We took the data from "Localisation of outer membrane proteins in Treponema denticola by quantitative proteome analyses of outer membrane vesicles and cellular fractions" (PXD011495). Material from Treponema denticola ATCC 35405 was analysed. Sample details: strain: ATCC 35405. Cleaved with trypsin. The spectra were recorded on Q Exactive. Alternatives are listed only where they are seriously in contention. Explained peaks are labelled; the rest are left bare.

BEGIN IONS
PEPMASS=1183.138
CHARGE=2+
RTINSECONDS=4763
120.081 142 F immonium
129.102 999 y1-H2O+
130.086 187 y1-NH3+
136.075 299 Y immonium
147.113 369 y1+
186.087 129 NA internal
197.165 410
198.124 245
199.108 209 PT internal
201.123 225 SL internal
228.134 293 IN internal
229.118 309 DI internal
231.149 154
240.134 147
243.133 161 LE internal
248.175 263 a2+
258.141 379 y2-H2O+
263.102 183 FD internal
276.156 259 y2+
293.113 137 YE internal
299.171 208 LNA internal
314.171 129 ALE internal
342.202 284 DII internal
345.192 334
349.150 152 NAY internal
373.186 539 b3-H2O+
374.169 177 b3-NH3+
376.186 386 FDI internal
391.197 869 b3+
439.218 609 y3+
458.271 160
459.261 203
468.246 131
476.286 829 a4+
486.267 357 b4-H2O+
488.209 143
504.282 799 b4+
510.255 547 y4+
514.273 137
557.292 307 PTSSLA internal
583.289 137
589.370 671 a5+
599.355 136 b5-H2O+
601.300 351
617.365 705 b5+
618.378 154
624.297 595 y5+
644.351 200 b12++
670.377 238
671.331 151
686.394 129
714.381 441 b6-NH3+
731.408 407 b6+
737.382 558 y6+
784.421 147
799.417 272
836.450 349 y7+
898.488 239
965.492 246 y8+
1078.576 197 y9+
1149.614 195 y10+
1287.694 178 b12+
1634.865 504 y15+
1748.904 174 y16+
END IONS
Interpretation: KFDIINPTSSLALEVLNAYEK
Estimated probability: 99%
Mods: none
Chemical formula: C108H173N25O34
Explained intensity: 81%
Bonds covered: 14 of 20
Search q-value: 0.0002
Source protein: HEAT repeat domain-containing protein (TDE_2349, Q73K73)
Precursor neutral mass: 2364.261 Da
Order not fixed by the main ion series: K1-D3, P7-L11